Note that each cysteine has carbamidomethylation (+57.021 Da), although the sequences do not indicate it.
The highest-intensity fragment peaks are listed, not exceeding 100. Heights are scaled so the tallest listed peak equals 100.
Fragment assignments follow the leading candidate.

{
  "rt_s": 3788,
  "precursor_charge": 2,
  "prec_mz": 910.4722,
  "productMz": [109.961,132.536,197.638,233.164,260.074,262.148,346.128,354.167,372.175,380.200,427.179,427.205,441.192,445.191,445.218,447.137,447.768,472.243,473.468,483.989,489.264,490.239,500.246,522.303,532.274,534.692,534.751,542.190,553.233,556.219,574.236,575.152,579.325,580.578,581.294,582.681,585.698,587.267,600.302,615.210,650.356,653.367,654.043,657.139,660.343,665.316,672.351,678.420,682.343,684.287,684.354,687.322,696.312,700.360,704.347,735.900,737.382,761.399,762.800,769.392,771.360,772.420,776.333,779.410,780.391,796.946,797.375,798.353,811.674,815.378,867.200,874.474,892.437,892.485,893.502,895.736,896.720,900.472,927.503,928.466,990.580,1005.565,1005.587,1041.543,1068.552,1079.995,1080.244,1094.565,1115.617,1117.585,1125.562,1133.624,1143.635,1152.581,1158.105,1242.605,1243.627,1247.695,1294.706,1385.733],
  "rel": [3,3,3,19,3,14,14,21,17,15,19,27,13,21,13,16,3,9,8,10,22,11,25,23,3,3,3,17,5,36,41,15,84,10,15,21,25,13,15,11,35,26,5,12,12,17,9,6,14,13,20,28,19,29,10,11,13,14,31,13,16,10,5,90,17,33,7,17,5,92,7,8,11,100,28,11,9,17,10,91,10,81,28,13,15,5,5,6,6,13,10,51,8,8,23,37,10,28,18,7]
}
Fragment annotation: 262.148 is y2 | 354.167 is internal EEL-H2O | 372.175 is internal EEL | 427.179 is b4-H2O | 445.191 is b4 | 522.303 is y4 | 556.219 is b5-H2O | 574.236 is b5 | 579.325 is y5 | 650.356 is y6 | 687.322 is b6 | 761.399 is y7-H2O | 779.410 is y7 | 797.375 is b7-H2O | 798.353 is b7-NH3 | 815.378 is b7 | 874.474 is y8-H2O | 892.485 is y8 | 928.466 is b8 | 1005.565 is y9 | 1041.543 is b9 | 1115.617 is y10-H2O | 1133.624 is y10 | 1152.581 is b10-H2O
Possible sequences:
- DLSEELQILEAGLFSR | almost certain, 99%
Mods: none | Theoretical neutral mass: 1818.9363 Da | Precursor mass error: -3.6 ppm | Bonds covered: 10 of 15 | Order not fixed by the main ion series: D1-E4, L13-F14, S15-R16

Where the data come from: Species in the dataset: Saccharomyces cerevisiae and Escherichia coli str. K-12 substr. W3110. Conditions of this sample: extract: newly synthesised protein eluate (amino acid-blocked streptavidin beads). Proteins were digested with trypsin. Mass spectrometer: Bruker Daltonics timsTOF series.